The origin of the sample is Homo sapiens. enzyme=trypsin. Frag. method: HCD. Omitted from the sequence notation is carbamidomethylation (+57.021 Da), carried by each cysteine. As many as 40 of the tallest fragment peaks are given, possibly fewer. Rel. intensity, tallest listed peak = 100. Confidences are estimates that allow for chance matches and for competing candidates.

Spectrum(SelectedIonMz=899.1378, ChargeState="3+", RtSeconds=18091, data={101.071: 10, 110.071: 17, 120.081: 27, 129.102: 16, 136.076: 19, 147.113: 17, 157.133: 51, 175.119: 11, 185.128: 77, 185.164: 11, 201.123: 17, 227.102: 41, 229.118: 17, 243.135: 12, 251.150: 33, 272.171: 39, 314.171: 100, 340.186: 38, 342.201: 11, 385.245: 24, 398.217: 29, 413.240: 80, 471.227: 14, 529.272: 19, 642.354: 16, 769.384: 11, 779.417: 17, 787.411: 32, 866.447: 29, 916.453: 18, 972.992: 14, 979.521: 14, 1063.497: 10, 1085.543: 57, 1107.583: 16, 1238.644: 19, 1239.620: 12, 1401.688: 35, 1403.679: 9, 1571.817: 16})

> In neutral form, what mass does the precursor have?
The neutral mass is 2694.392 Da, from (m/z − 1.00728) × 3.

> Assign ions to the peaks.
101.071 imm Q | 110.071 imm H | 136.076 imm Y | 157.133 a2 | 175.119 y1 | 185.128 b2 | 201.123 int(LS) | 227.102 int(PE) | 229.118 int(EV) | 243.135 int(LE) | 251.150 int(HI) | 272.171 y2 | 314.171 b3 | 340.186 int(IPE) | 342.201 int(LEV) | 385.245 a4 | 413.240 b4 | 471.227 int(PEIM) | 529.272 y4 | 642.354 y5 | 779.417 y6 | 866.447 y7 | 979.521 y8 | 1085.543 y18 2+ | 1107.583 y9 | 1238.644 y10 | 1401.688 y11 | 1571.817 y13

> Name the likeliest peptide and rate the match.
ALEVIPEIMQGIYMQLSHIQEPR
Confidence in the match: secure, 99%
Close rivals: none in contention